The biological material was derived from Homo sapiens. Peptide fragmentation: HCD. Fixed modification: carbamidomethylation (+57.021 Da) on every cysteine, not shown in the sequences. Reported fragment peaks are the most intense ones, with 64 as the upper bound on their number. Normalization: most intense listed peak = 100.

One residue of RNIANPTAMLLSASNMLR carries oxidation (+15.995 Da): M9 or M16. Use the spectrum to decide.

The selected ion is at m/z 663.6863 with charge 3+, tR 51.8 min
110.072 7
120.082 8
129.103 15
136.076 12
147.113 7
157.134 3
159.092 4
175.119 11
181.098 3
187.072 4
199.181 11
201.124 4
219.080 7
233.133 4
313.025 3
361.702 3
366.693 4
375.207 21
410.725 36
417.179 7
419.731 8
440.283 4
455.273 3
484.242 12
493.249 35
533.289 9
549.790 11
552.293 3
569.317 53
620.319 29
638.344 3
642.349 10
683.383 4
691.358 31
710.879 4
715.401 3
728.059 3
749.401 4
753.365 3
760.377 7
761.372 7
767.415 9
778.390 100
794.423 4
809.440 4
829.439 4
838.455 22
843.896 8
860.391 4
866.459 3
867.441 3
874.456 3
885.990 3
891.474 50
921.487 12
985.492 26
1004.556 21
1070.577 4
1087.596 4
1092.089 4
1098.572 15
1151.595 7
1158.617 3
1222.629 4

The modification is assigned to M9: RNIANPTAM(+15.99)LLSASNMLR. For b9++ at 493.249, y7 at 778.390 and y8 at 891.474, M9 gives a match and placement on M16 gives none.

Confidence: confident, 99%
Peaks accounted for:
ion	m/z
y1	175.119
int(LS)	201.124
int(AM(+15.99))	219.080
b7-H2O++	375.207
b8-H2O++	410.725
int(PTAM(+15.99))	417.179
b8++	419.731
b4	455.273
b9-H2O++	484.242
b9++	493.249
y4	533.289
b10++	549.790
b5-NH3	552.293
b5	569.317
y5	620.319
precursor-CH4SO+++	642.349
y6	691.358
b7-H2O	749.401
y7-H2O	760.377
b7	767.415
y7	778.390
b8	838.455
y8	891.474
b9-CH4SO	921.487
b9	985.492
y9	1004.556
a10	1070.577
y10-CH4SO	1087.596
b10	1098.572
y10	1151.595
y11	1222.629